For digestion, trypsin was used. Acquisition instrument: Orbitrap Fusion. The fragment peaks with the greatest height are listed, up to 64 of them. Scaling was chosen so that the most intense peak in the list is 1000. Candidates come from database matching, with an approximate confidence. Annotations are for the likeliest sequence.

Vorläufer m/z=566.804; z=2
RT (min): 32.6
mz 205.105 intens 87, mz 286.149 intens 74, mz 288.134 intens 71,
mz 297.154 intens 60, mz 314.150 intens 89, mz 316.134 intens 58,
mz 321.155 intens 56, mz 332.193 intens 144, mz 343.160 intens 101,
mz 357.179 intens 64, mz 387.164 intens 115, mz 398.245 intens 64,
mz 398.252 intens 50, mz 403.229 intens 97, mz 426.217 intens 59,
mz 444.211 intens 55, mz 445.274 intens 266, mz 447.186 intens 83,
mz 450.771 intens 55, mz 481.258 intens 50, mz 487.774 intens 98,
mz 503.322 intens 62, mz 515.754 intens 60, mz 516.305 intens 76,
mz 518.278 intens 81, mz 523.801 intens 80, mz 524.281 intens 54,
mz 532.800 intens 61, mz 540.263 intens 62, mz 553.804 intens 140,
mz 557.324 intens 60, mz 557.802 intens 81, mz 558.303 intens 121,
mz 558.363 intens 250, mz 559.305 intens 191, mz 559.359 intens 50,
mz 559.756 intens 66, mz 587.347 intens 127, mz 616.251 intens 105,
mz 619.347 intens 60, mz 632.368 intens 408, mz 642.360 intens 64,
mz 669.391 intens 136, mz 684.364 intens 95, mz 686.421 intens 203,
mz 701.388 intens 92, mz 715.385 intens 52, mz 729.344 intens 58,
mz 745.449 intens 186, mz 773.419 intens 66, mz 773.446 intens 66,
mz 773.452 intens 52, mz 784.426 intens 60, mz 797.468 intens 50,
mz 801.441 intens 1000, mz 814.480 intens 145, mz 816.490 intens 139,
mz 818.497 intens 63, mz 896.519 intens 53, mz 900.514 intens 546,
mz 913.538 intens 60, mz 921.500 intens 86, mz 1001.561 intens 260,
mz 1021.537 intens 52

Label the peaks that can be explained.
* 332.193 = y3 +NAK
* 445.274 = y4 +L
* 558.363 = y5 +I
* 686.421 = y6 +Q
* 801.441 = y7 +D
* 900.514 = y8 +V
* 1001.561 = y9 +T
* 447.186 = b4
* 669.391 = y6-NH3
* 784.426 = y7-NH3
* 314.150 = b3-H2O
* 557.802 = prec-H2O²⁺
* 343.160 = internal VDQ
* 357.179 = internal DQI
* 444.211 = internal TVDQ

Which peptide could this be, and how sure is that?
MTVDQILNAK - 99%

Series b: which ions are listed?
b4.

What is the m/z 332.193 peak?
That peak, m/z 332.193, is y3: the last 3 residues (NAK), charge 1+.

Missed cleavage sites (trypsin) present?
Missed cleavages: none.

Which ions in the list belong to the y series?
y3, y4, y5, y6, y7, y8 and y9.